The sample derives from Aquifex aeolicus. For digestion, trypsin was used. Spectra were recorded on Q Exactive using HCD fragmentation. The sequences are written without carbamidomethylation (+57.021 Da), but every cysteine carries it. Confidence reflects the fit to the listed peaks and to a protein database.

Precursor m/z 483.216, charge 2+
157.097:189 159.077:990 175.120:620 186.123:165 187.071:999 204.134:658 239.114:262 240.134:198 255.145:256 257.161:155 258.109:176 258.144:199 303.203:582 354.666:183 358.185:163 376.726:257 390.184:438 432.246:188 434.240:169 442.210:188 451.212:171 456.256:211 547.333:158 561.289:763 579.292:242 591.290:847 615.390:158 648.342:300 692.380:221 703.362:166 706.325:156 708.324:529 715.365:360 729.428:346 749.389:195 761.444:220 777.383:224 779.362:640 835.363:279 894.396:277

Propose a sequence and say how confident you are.
  ADAM[+15.9949]EEVGK: 0.99

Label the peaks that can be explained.
mz,ion
157.097,internal-VG
159.077,a2
186.123,y2-18
187.071,b2
204.134,y2
258.109,b3
303.203,y3
354.666,y6(2+)
358.185,y7-64(2+)
390.184,y7(2+)
432.246,y4
561.289,y5
708.324,y6
715.365,y7-64
779.362,y7
894.396,y8

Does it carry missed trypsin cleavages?
No site was missed.

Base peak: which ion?
The signal at m/z 187.071 is annotated b2: the first 2 residues (AD), charge 1+.

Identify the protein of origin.
Chaperonin GroEL (groEL, O67943), residues 163 to 171.

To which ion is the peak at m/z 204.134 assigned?
m/z 204.134, ion y2, the last 2 residues (GK), charge 1+.